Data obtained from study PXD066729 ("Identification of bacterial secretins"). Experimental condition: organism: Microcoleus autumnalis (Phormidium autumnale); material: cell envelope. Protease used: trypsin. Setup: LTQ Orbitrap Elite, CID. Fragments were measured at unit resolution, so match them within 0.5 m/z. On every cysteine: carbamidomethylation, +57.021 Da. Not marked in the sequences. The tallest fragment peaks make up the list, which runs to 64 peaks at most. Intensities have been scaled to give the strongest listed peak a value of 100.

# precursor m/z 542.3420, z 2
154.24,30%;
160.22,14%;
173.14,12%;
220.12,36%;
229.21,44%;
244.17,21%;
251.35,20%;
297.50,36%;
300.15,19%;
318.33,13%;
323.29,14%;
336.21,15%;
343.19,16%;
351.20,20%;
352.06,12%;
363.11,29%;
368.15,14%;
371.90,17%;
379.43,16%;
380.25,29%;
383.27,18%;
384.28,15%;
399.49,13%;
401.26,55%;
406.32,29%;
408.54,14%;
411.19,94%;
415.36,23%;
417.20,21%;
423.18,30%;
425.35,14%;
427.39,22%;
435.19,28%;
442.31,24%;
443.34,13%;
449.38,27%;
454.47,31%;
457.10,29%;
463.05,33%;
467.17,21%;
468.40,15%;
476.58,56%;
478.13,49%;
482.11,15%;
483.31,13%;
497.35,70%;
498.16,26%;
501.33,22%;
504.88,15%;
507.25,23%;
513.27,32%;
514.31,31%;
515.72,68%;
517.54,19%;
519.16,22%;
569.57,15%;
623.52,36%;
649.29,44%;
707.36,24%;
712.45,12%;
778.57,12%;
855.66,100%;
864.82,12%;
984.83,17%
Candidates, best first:
1) VENLLVVGIK [0.85]
Precursor error: -0.5 ppm | Backbone bonds with an ion: 4 of 9 | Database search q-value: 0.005
Peak annotations: 229.21: b2 | 343.19: b3 | 515.72: y5 | 569.57: b5 | 855.66: y8 | 984.83: y9